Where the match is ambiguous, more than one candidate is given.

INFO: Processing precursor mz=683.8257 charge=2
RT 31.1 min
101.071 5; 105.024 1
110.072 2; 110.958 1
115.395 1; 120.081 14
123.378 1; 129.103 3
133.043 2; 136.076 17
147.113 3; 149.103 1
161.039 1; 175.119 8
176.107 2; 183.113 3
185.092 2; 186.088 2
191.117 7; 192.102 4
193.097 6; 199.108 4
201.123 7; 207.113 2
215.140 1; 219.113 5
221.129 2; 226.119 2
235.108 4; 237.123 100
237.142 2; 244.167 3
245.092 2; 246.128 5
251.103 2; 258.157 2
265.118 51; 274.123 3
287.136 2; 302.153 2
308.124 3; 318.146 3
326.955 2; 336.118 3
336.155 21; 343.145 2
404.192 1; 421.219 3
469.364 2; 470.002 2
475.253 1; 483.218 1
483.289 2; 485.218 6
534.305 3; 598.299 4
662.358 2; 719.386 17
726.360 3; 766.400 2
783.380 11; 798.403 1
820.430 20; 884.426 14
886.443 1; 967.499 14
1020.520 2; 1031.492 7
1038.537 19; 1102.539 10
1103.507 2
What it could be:
  TYAFTGQIYM(ox)R - high
PTMs: oxidation on M10
Molecular formula: C62H91N15O18S
Calculated mass: 1365.6387 Da
Explained intensity: 80%
Cleavages seen: 8 of 10
Species: Salmo salar
Order not fixed by the main ion series: T1-Y2, Y9-M10
Labelled peaks:
- 237.123: a2
- 265.118: b2
- 336.155: b3
- 820.430: y7-64
- 1038.537: y9-64
- 136.076: immonium Y
- 719.386: y6-64
- 884.426: y7
- 120.081: immonium F
- 967.499: y8-64
- 783.380: y6
- 1102.539: y9
- 175.119: y1
- 1031.492: y8
- 191.117: AF-28 internal
- 485.218: y3
- 219.113: AF internal
- 101.071: immonium Q
- 598.299: y4
- 235.108: YA internal
- 421.219: y3-64
- 534.305: y4-64
- 726.360: y5
- 318.146: b3-18
- 662.358: y5-64
- 207.113: YA-28 internal
- 258.157: y2-64
- 186.088: GQ internal
- 287.136: TGQ internal
- 483.218: b4

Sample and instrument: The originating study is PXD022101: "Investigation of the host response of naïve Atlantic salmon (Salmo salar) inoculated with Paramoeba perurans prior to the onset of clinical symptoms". Sample from Salmo salar. Recorded for this sample: material: blood serum. Digest: trypsin. The instrument was Q Exactive, and the fragmentation method was HCD.